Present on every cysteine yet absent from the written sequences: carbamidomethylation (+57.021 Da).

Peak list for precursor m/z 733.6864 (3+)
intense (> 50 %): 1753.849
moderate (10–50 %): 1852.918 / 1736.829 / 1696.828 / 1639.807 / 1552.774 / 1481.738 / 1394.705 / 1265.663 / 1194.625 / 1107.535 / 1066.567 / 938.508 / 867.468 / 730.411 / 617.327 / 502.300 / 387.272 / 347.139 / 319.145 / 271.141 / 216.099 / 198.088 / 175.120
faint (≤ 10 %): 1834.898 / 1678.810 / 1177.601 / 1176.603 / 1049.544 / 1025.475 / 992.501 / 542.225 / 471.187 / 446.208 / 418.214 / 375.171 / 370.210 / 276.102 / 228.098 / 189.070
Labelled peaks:
ion	m/z
y1	175.120
internal-GM	189.070
b3-H2O	198.088
b3	216.099
internal-SGM	276.102
a4	319.145
b4	347.139
internal-SGMV	375.171
y3	387.272
a5	418.214
b5	446.208
y4	502.300
y5	617.327
y6	730.411
y7	867.468
y8	938.508
y9-NH3	1049.544
y9	1066.567
y10-NH3	1177.601
y10	1194.625
y11	1265.663
y12	1394.705
y13	1481.738
y14	1552.774
y15	1639.807
y16-H2O	1678.810
y16	1696.828
y17-NH3	1736.829
y17	1753.849
y18-H2O	1834.898
y18	1852.918
Possible peptides:
- ASGMVGGSASEAQQAHLDDLVR - 0.99
Chemical formula: C89H147N29O34S
Calculated mass: 2198.0386 Da
Bonds covered: 18 of 21
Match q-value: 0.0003
Protein: Linear gramicidin synthase subunit B (lgrB1, A0ABY3YSQ8)
Protein positions: 65-86

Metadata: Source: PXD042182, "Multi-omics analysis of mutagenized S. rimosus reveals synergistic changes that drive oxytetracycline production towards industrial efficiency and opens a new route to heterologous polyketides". The sample analysed here came from Streptomyces rimosus subsp. rimosus. Recorded for this sample: material: cells. The protein sample was treated with trypsin for digestion. MS used: Q Exactive HF. Peaks come from MaxQuant's processed lists, in which most multiply charged fragments are given as 1+.